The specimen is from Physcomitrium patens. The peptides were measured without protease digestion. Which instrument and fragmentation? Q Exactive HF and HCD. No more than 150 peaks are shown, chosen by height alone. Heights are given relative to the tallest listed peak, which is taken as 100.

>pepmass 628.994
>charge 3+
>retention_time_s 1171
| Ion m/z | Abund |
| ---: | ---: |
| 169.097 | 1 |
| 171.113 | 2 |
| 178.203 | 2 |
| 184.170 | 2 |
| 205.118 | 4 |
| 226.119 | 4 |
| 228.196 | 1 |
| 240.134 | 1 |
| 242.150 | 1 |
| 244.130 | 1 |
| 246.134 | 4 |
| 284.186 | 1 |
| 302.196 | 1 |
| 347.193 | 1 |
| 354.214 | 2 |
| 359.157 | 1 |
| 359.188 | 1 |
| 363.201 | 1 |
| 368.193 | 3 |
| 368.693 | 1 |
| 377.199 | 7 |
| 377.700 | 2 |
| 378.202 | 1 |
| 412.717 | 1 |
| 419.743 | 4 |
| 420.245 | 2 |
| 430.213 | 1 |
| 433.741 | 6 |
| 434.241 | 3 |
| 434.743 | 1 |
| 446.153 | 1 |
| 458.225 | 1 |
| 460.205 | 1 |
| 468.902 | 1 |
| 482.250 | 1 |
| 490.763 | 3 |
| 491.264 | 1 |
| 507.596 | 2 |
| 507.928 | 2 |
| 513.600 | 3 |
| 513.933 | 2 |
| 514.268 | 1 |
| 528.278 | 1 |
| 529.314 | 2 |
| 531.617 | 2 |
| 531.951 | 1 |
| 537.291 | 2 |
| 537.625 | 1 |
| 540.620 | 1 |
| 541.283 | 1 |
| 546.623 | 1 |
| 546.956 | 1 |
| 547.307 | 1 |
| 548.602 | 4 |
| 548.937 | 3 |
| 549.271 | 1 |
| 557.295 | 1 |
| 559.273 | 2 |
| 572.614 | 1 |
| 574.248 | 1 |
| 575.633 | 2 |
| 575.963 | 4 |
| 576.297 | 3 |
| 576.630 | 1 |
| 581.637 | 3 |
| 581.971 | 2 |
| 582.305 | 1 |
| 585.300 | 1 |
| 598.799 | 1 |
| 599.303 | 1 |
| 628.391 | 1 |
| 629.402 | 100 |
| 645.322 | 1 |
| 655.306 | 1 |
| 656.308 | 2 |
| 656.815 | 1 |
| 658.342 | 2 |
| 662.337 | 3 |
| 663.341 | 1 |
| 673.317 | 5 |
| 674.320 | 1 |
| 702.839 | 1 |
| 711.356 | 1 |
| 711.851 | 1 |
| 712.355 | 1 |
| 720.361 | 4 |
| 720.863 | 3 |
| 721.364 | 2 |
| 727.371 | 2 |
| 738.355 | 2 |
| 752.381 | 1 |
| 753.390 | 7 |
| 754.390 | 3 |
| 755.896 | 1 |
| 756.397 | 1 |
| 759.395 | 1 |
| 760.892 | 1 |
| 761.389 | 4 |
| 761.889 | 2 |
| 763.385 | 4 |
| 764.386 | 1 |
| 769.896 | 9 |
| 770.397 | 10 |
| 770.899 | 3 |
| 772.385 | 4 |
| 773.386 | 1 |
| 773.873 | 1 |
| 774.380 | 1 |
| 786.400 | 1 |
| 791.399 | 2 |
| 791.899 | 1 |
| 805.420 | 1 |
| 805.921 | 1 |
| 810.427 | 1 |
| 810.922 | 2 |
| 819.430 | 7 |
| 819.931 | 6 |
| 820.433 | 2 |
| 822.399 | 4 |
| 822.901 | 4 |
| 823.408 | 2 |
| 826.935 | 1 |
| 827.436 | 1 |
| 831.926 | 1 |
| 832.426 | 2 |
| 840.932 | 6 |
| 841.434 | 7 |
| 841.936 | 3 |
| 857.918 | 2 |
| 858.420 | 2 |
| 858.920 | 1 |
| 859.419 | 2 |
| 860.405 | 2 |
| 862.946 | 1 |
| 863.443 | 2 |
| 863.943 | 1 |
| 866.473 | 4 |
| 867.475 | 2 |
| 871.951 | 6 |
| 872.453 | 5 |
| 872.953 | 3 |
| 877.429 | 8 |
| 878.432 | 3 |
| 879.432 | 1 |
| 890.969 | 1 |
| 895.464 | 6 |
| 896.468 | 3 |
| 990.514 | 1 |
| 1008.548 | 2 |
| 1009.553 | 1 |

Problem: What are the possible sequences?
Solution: AAPQKSSGPAINTDDKVVS 0.99

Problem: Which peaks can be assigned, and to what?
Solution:
y8 877.43
b17++ 13C 841.43
b17++ 840.93
b10 895.46
y17++ 871.95
y17++ 13C 872.45
y7 763.39
int GPA 226.12
y2 205.12
y8 13C 878.43
b4 368.19
y17+++ 581.64
y6 662.34
y17++ 13C2 872.95
b10 13C 896.47
b17++ 13C2 841.94
int PQK 354.21
y8-H2O 859.42
y17-NH3++ 863.44
b11 1008.55
b8 727.37
y17+++ 13C 581.97
y8-NH3 860.41
b16++ 791.40
a10 867.48
b17-NH3++ 832.43
y7 13C 764.39
y9 990.51
int PQKSSG 585.30
y5 547.31
y17-NH3++ 13C 863.94
int PQKSS 528.28
y17-H2O++ 862.95
int DDKV 458.23
y17+++ 13C2 582.31
y8-H2O++ 430.21
b11 13C 1009.55
b17-H2O++ 831.93
int DDK 359.16
y8 13C2 879.43
b16++ 13C 791.90
y15++ 759.40
y6 13C 663.34
int NTDD 446.15
b9++ 412.72
b3 240.13
int TDDK 460.21